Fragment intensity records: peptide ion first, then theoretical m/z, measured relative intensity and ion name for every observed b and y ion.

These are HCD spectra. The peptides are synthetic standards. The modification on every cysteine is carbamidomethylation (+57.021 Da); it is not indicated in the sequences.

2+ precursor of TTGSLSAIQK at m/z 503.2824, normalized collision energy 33
147.113 | 140 (y_1)
203.103 | 410 (b_2)
260.124 | 10 (b_3)
275.171 | 290 (y_2)
347.156 | 30 (b_4)
388.255 | 180 (y_3)
459.293 | 150 (y_4)
546.325 | 440 (y_5)
659.409 | 200 (y_6)
746.441 | 220 (y_7)
803.462 | 999 (y_8)
904.510 | 100 (y_9)

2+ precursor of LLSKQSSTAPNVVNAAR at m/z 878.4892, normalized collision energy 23
175.119 | 70 (y_1)
227.175 | 20 (b_2)
314.207 | 30 (b_3)
431.236 | 140 (y_4)
442.302 | 180 (b_4)
530.305 | 140 (y_5)
570.361 | 280 (b_5)
657.393 | 170 (b_6)
721.889 | 180 (y_14++)
744.425 | 120 (b_7)
765.405 | 569 (y_15++)
821.947 | 100 (y_16++)
840.469 | 999 (y_8)
845.473 | 180 (b_8)
911.506 | 340 (y_9)
916.510 | 579 (b_9)
1012.553 | 210 (y_10)
1013.563 | 90 (b_10)
1099.585 | 200 (y_11)
1186.617 | 400 (y_12)
1226.674 | 70 (b_12)
1314.676 | 300 (y_13)
1325.742 | 70 (b_13)

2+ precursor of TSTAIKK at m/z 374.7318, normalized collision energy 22
147.113 | 180 (y_1)
189.087 | 480 (b_2)
275.208 | 90 (y_2)
280.692 | 120 (y_5++)
324.208 | 180 (y_6++)
361.172 | 60 (b_4)
388.292 | 110 (y_3)
459.329 | 250 (y_4)
474.256 | 40 (b_5)
560.377 | 999 (y_5)
647.409 | 330 (y_6)

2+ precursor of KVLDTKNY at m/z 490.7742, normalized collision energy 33
182.081 | 461 (y_1)
228.171 | 461 (b_2)
296.124 | 615 (y_2)
341.255 | 231 (b_3)
400.237 | 154 (b_7++)
424.219 | 615 (y_3)
456.282 | 538 (b_4)
525.267 | 845 (y_4)
557.329 | 461 (b_5)
640.294 | 461 (y_5)
685.424 | 768 (b_6)
753.378 | 999 (y_6)
852.446 | 461 (y_7)

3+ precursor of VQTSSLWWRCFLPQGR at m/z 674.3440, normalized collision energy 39
175.119 | 410 (y_1)
228.134 | 420 (b_2)
232.140 | 100 (y_2)
329.182 | 50 (b_3)
360.199 | 70 (y_3)
457.252 | 579 (y_4)
517.272 | 50 (y_8++)
570.336 | 140 (y_5)
610.311 | 200 (y_9++)
703.351 | 270 (y_10++)
717.404 | 110 (y_6)
759.893 | 140 (y_11++)
803.409 | 150 (y_12++)
846.925 | 310 (y_13++)
877.435 | 260 (y_7)
897.449 | 999 (y_14++)
961.478 | 70 (y_15++)